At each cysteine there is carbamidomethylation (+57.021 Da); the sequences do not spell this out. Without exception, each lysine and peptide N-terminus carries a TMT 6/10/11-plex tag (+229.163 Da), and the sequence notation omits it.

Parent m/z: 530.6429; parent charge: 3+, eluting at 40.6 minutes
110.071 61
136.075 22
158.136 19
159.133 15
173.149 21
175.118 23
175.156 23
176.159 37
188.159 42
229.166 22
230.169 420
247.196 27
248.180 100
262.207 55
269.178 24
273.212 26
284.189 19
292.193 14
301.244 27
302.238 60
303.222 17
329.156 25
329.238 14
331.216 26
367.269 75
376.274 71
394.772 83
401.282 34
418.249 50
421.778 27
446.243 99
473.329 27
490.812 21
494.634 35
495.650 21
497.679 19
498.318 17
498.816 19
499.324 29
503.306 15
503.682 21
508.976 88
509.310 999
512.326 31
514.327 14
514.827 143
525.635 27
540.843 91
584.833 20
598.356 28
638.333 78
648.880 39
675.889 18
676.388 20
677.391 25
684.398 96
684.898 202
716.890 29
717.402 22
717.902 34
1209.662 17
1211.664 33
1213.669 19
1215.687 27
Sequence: TDM(+15.99)YTKK, probability 0.90
Modified residues: oxidation on M3
Elemental formula: C62[13C]12H123N12[15N]3O20S
Precursor error: -2.2 ppm
Backbone bonds with an ion: 5 of 6
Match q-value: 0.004
Observed mass: 1588.907 Da
Fragment ions: y1 (376.274) | y2++ (367.269) | y4++ (499.324) | b1 (331.216) | b2 (446.243) | y4-NH3++ (490.812) | a1 (303.222) | a2 (418.249) | parent-CH4SO+++ (509.310) | imm Y (136.075) | tag ion (230.169)

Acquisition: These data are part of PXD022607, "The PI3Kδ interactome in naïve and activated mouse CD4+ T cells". Biological source: Mus musculus. The sample: material: CD4+ T cell blasts; extract: streptavidin affinity purification; mixed: p110δ-AviTag vs control pull-down, unstimulated vs TCR-stimulated. Digestion: trypsin. Instrument = Q Exactive Plus; fragmentation = HCD.